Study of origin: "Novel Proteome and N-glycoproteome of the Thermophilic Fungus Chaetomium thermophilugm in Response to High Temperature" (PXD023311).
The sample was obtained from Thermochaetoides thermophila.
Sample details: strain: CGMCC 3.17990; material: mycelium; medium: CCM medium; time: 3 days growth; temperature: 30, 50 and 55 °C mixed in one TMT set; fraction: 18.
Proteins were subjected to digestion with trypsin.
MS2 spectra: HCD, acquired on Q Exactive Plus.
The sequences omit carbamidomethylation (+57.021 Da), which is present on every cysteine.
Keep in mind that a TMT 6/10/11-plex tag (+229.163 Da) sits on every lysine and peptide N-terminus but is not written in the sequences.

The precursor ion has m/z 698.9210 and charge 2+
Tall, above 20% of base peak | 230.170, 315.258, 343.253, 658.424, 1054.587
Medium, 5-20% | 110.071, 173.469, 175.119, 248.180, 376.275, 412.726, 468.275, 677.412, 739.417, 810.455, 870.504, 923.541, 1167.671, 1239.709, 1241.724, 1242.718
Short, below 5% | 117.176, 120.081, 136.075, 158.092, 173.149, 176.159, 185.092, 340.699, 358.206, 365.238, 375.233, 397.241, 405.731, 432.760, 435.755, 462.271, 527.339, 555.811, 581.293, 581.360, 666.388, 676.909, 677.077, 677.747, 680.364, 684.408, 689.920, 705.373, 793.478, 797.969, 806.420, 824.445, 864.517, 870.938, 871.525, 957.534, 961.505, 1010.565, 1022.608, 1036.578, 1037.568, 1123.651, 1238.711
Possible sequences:
- LPSPDALVTVR (prob. 99%)
Modifications: only the fixed ones; Theoretical neutral mass: 1395.8289 Da; Mass error: -1.0 ppm; Matched intensity: 65%; Bond coverage: 9 of 10; From protein: MIP18 family-like domain-containing protein (CTHT_0054910, G0SBV3); Protein positions: 109-119; Organism: Chaetomium thermophilum; Precursor neutral mass: 1395.827 Da; Order not fixed by the main ion series: P4-D5
Ion assignments:
* 175.12 = y1
* 375.23 = y3
* 658.42 = y6
* 870.50 = y8
* 435.76 = y8^2+
* 957.53 = y9
* 1054.59 = y10
* 343.25 = b1
* 527.34 = b3
* 739.42 = b5
* 810.46 = b6
* 923.54 = b7
* 1022.61 = b8
* 1123.65 = b9
* 158.09 = y1-NH3
* 358.21 = y3-NH3
* 1036.58 = y10-H2O
* 1037.57 = y10-NH3
* 315.26 = a1
* 689.92 = precursor-H2O^2+
* 185.09 = internal PS
* 581.29 = internal PSPDAL
* 230.17 = cleaved tag